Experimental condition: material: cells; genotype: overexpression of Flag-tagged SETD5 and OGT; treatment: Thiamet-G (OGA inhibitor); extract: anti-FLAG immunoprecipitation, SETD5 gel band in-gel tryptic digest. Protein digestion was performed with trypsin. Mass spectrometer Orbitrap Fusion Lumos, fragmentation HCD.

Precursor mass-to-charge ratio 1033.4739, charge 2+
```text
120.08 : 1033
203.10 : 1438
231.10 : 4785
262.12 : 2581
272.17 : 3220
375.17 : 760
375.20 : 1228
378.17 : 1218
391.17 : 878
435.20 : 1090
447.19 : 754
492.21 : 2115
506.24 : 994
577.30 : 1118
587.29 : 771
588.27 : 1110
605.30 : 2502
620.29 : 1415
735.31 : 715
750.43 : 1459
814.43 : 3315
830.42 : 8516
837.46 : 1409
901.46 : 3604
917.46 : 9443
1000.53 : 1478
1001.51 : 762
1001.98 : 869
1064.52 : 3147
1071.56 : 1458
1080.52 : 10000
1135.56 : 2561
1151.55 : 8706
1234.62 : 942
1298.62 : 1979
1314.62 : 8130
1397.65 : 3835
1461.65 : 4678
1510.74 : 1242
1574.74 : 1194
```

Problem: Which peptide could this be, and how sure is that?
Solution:
* TEFNLM(ox)YAYSPLNAM(diox)PR (prob. 90%)

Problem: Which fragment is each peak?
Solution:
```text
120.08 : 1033 immonium F
203.10 : 1438 a2
231.10 : 4785 b2
262.12 : 2581 int FN
272.17 : 3220 y2
375.17 : 760 int NLM(ox)
375.20 : 1228 int FNL
378.17 : 1218 b3
391.17 : 878 int EFN
435.20 : 1090 y3
447.19 : 754 ?
492.21 : 2115 b4
506.24 : 994 y4
577.30 : 1118 a5
587.29 : 771 b5-H2O
588.27 : 1110 b5-NH3
605.30 : 2502 b5
620.29 : 1415 y5
735.31 : 715 b6-NH3
750.43 : 1459 ?
814.43 : 3315 ?
830.42 : 8516 y7
837.46 : 1409 ?
901.46 : 3604 ?
917.46 : 9443 y8
1000.53 : 1478 ?
1001.51 : 762 ?
1001.98 : 869 ?
1064.52 : 3147 ?
1071.56 : 1458 ?
1080.52 : 10000 y9
1135.56 : 2561 ?
1151.55 : 8706 y10
1234.62 : 942 ?
1298.62 : 1979 ?
1314.62 : 8130 y11
1397.65 : 3835 y12-CH4SO
1461.65 : 4678 y12
1510.74 : 1242 y13-CH4SO
1574.74 : 1194 y13
```

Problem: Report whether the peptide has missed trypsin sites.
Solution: None present.

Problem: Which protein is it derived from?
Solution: Histone-lysine N-methyltransferase SETD5 (SETD5, Q9C0A6), residues 979 to 995.